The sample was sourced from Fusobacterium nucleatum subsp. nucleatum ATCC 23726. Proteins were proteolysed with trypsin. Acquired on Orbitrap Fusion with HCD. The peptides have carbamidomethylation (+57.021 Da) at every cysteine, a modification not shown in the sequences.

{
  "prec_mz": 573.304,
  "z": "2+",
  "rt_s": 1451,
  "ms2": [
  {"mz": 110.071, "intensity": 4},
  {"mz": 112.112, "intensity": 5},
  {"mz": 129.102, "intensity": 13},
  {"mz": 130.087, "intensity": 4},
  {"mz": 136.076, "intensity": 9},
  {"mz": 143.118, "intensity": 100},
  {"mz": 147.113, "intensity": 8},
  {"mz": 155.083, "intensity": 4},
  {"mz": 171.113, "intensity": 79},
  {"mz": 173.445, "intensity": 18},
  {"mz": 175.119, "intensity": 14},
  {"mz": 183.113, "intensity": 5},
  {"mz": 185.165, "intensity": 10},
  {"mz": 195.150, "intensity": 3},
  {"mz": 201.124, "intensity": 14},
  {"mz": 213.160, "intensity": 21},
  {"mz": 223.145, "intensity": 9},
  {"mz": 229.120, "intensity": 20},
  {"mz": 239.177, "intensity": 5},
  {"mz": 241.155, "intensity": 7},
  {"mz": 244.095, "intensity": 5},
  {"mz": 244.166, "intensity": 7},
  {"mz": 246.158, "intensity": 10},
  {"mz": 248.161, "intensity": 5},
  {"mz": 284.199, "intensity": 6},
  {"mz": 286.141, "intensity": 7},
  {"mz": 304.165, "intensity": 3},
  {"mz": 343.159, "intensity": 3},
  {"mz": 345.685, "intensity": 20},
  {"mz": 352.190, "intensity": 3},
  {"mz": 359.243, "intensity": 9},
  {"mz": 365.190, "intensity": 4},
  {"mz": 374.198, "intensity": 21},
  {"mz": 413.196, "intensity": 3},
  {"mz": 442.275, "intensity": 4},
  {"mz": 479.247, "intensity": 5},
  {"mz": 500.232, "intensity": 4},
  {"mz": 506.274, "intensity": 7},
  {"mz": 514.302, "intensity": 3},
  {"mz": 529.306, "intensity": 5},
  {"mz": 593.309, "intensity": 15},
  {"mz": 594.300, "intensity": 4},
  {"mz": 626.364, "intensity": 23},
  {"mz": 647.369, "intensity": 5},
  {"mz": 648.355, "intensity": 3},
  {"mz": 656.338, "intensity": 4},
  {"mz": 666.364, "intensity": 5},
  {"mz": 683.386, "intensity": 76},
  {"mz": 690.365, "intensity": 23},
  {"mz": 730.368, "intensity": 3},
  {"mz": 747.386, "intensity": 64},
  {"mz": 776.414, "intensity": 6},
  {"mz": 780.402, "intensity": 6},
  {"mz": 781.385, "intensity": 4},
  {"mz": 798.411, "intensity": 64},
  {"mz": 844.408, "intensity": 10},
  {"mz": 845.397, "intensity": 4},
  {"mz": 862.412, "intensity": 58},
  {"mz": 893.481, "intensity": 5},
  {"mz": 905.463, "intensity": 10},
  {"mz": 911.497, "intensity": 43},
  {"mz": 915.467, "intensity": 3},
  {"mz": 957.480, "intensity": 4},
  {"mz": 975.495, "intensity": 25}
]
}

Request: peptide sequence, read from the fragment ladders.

The precursor appears at m/z 573.304 with charge 2+; its neutral mass is 1144.593 Da.

The y ions, taken from the C-terminus, build up from water plus a proton (19.018):
y1 175.119: +156.101 = R
y2 246.158: +71.039 = A
y3 359.243: +113.085 = L/I
y4 506.274: +147.031 = M(+15.99)
y5 593.309: +87.035 = S
y6 690.365: +97.056 = P
y7 747.386: +57.021 = G
y8 862.412: +115.026 = D
y9 975.495: +113.083 = L/I
Interval from the last y ion to the full peptide (MH+): 170.11 = maybe A + V, or G + L/I; order not shown

Start at 1.007 (a proton) and follow the b series from the N-terminus:
b2 171.113: +170.106 = maybe A + V, or G + L/I; order not shown
b3 284.199: +113.086 = L/I

Partial sequence: {170.106}LDGPSM(ox)LAR. I and L are not distinguished.

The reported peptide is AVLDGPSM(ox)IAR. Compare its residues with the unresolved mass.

170.106 = AV (calculated 170.106)
Total: 1144.591 Da calculated, 1144.593 Da from the precursor.

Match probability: 99%
Interpreted peaks: 175.119 is y1 | 246.158 is y2 | 359.243 is y3 | 506.274 is y4 | 593.309 is y5 | 690.365 is y6 | 345.685 is y6 2+ | 747.386 is y7 | 374.198 is y7 2+ | 862.412 is y8 | 975.495 is y9 | 171.113 is b2 | 284.199 is b3 | 626.364 is y6-CH4SO | 683.386 is y7-CH4SO | 730.368 is y7-NH3 | 365.190 is y7-H2O 2+ | 798.411 is y8-CH4SO | 844.408 is y8-H2O | 845.397 is y8-NH3 | 911.497 is y9-CH4SO | 957.480 is y9-H2O | 479.247 is y9-H2O 2+ | 143.118 is a2 | 155.083 is internal-GP | 185.165 is internal-VL-CO | 201.124 is internal-LD-CO | 213.160 is internal-VL | 229.120 is internal-LD | 286.141 is internal-LDG